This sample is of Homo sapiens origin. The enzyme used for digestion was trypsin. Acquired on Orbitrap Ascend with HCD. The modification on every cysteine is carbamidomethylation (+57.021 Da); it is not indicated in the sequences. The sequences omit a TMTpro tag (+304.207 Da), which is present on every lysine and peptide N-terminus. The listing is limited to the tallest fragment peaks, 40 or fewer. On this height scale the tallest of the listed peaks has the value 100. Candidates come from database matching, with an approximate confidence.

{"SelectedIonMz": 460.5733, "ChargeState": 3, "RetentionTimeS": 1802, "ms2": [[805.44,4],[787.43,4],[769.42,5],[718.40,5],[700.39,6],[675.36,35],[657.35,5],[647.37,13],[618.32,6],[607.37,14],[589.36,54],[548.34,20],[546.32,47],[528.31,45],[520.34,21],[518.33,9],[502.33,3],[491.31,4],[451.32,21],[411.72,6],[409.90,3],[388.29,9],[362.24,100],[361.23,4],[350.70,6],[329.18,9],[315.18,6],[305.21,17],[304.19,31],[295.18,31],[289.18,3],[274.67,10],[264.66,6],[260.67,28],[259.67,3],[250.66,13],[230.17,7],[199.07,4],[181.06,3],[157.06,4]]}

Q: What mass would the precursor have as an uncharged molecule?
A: 1378.698 Da, from (m/z − 1.00728) × 3.

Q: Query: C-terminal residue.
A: Lysine (K)

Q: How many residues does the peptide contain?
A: The peptide is 7 residues long.

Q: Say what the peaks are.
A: 451.32: y1 +K; 618.32: y2 +S(ph); 362.24: b1 +G; 546.32: b3 +PS; 675.36: b4 +E; 520.34: y2-H3PO4; 260.67: y2-H3PO4 2+; 607.37: y3-H3PO4; 304.19: y3-H3PO4 2+; 528.31: b3-H2O; 657.35: b4-H2O; 518.33: a3; 647.37: a4; 305.21: cleaved tag

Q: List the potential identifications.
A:
1. GPSESS(ph)K (99%)

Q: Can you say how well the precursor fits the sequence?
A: Calculated m/z: 460.5736; error: -0.7 ppm.

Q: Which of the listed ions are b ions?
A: b1, b3 and b4.

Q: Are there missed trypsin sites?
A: No missed sites.